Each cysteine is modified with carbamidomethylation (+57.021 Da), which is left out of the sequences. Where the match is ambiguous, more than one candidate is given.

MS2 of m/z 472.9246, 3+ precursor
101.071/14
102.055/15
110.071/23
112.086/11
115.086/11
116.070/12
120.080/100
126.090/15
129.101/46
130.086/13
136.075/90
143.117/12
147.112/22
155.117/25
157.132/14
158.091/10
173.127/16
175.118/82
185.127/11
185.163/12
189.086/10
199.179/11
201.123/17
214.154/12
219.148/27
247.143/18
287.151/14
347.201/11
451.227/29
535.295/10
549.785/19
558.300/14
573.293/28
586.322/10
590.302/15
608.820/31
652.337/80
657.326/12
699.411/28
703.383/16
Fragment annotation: {"102.055": "imm E", "110.071": "imm H", "112.086": "imm R-NH3", "120.080": "imm F", "158.091": "y1-NH3", "173.127": "a2", "175.118": "y1", "189.086": "int(ST)", "201.123": "b2", "549.785": "y8-NH3(2+)", "558.300": "y8(2+)", "590.302": "y4-NH3", "608.820": "y9(2+)", "652.337": "y10(2+)", "703.383": "y5-NH3"}
Best candidate: LSTH(ox)ELLEFRR 0.40
Observed mass: 1415.752 Da

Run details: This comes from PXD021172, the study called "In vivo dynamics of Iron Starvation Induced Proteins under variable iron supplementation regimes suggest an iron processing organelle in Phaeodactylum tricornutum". Origin (species): Phaeodactylum tricornutum. The sample: material: cells. The protein sample was treated with trypsin for digestion. The mass spectrometer was Q Exactive Plus.